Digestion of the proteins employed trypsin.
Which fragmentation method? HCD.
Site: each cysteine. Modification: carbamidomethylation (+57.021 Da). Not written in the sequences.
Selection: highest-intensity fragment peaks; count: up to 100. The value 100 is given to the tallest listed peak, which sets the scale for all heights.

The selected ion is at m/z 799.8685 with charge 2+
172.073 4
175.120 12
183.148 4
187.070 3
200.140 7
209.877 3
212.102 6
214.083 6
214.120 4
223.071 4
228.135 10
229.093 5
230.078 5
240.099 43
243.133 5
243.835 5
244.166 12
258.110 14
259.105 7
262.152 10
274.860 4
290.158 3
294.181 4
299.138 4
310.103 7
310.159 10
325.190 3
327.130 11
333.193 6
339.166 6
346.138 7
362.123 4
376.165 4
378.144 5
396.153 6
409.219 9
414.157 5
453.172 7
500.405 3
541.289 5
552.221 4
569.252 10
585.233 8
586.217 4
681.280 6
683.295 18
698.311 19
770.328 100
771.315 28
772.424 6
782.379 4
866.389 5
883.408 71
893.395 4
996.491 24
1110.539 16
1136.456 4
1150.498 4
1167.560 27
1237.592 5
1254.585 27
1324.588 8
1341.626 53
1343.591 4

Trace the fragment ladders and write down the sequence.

Precursor m/z 799.8685 at 2+ works out to 1597.722 Da neutral mass.

From a start of water plus a proton (19.018), the y ions read from the C-terminal end:
y1 175.120: +156.102 = R
y2 262.152: +87.032 = S
y3 409.219: +147.067 = F
y4 569.252: +160.033 = C(+57.02)
y5 683.295: +114.043 = N
y6 770.328: +87.033 = S
y7 883.408: +113.080 = L/I
y8 996.491: +113.083 = L/I
y9 1110.539: +114.048 = N
y10 1167.560: +57.021 = G
y11 1254.585: +87.025 = S
y12 1341.626: +87.041 = S
Last y -> MH+ (whole peptide): 257.10 = a gap that may be A + W, or E + Q (this step gives no order)

Partial sequence: (257.10 Da)SSGNLLSNCFSR. L stands for leucine or isoleucine, which have the same mass.

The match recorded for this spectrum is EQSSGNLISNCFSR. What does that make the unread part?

Gap 257.10 -> EQ (257.101)
Its calculated mass is 1597.715 Da, and the precursor gives 1597.722.

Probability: 0.99
Ions assigned:
internal GN	172.073
y1	175.120
internal NL-CO	200.140
internal NL	228.135
b2-H2O	240.099
b2	258.110
internal SGN	259.105
y2	262.152
b3-H2O	327.130
internal SSGN	346.138
y3	409.219
y4-NH3	552.221
y4	569.252
b6-H2O	585.233
b6-NH3	586.217
y5	683.295
b7-H2O	698.311
y6	770.328
y7-NH3	866.389
y7	883.408
y8	996.491
y9	1110.539
y10	1167.560
y11	1254.585
y12-NH3	1324.588
y12	1341.626